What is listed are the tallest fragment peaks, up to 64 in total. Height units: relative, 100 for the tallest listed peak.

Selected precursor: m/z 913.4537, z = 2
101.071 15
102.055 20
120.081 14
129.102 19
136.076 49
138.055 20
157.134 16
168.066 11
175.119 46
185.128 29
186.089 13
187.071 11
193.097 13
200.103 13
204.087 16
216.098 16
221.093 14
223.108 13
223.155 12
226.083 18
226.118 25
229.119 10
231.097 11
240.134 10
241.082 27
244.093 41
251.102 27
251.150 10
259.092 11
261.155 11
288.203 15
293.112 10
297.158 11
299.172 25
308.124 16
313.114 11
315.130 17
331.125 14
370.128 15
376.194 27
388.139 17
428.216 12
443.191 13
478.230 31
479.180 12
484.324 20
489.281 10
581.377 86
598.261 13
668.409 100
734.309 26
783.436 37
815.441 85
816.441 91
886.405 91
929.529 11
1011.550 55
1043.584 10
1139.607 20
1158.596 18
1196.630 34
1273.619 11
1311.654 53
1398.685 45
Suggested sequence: LANESN[Deamidated]GQVEDSPPVIR 0.99
Mods: deamidation on N6; Chemical formula: C76H124N22O30; Calculated monoisotopic mass: 1824.8854 Da; Protein: Myosin heavy chain 95F (jar, Q01989); Location: 1015-1031; Taxon: Drosophila melanogaster; Residues the ladder does not order: L1-A2, V9-E10, P14-V15
Marked peaks:
101.071 15 imm. Q
102.055 20 imm. E
120.081 14 n/a
129.102 19 n/a
136.076 49 n/a
138.055 20 n/a
157.134 16 a2
168.066 11 n/a
175.119 46 y1
185.128 29 b2
186.089 13 n/a
187.071 11 n/a
193.097 13 n/a
200.103 13 n/a
204.087 16 n/a
216.098 16 n/a
221.093 14 n/a
223.108 13 n/a
223.155 12 n/a
226.083 18 n/a
226.118 25 n/a
229.119 10 n/a
231.097 11 n/a
240.134 10 n/a
241.082 27 n/a
244.093 41 n/a
251.102 27 n/a
251.150 10 n/a
259.092 11 n/a
261.155 11 n/a
288.203 15 y2
293.112 10 n/a
297.158 11 n/a
299.172 25 b3
308.124 16 n/a
313.114 11 int NES-18
315.130 17 int ANE
331.125 14 int NES
370.128 15 n/a
376.194 27 n/a
388.139 17 n/a
428.216 12 b4
443.191 13 n/a
478.230 31 n/a
479.180 12 n/a
484.324 20 y4
489.281 10 n/a
581.377 86 y5
598.261 13 n/a
668.409 100 y6
734.309 26 n/a
783.436 37 y7
815.441 85 n/a
816.441 91 n/a
886.405 91 n/a
929.529 11 n/a
1011.550 55 y9
1043.584 10 n/a
1139.607 20 y10
1158.596 18 n/a
1196.630 34 y11
1273.619 11 n/a
1311.654 53 y12
1398.685 45 y13

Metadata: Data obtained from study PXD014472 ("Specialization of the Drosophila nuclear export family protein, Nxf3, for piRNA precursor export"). Species of origin: Drosophila melanogaster. Ovaries from about 100 w1118 flies lysed in RIPA buffer, Nxf3 immunoprecipitated with an antibody on protein A/G magnetic beads, trypsin-digested on beads, analysed on a Q Exactive HF and searched with SequestHT in Proteome Discoverer 2.2. Experimental condition: strain: w1118; material: ovary; genotype: wild type (control); time: 3-5 days old; treatment: Nxf3 immunoprecipitation; extract: anti-Nxf3 immunoprecipitate, on-bead trypsin digest. The proteins were cleaved with trypsin. Peptides were fragmented with HCD and the spectra were recorded on Q Exactive HF.